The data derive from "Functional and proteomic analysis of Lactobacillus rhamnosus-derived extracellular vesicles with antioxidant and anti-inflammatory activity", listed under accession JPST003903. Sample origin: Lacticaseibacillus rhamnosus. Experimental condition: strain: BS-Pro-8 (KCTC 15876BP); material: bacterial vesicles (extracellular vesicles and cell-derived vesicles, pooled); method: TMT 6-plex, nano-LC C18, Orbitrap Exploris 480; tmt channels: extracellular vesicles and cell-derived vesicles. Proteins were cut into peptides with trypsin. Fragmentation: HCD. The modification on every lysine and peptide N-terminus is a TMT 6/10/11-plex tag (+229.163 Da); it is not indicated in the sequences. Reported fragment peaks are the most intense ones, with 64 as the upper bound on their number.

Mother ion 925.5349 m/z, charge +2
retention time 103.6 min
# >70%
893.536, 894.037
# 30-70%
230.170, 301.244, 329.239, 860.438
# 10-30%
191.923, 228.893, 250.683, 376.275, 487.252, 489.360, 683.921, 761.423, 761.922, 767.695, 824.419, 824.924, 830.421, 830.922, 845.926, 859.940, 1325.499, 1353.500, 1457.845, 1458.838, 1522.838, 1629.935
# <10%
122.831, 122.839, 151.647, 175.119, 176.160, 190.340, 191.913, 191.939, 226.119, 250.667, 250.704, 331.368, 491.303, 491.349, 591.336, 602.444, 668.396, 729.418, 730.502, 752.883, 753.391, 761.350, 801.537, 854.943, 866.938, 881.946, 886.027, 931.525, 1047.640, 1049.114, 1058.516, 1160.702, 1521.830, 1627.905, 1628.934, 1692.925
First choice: VPQNAM(ox)YAQILK (confidence 99%)
Modified residues: oxidation on M6
Calculated monoisotopic mass: 1849.0537 Da
Precursor error: +0.8 ppm
Share of listed intensity explained: 46%
Backbone bonds with an ion: 7 of 11
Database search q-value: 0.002
Precursor neutral mass: 1849.055 Da
Order taken from the database: P2-N4, A5-Y7
Labelled peaks: 376.275 (y1), 489.360 (y2), 602.444 (y3), 730.502 (y4), 801.537 (y5), 1521.830 (y11), 761.423 (y11 2+), 329.239 (b1), 668.396 (b4), 1047.640 (y7-CH4SO), 729.418 (y11-CH4SO 2+), 301.244 (a1), 893.536 (parent-CH4SO 2+), 230.170 (tag ion), 761.922 (y11 2+ iso1), 894.037 (parent-CH4SO 2+ iso1)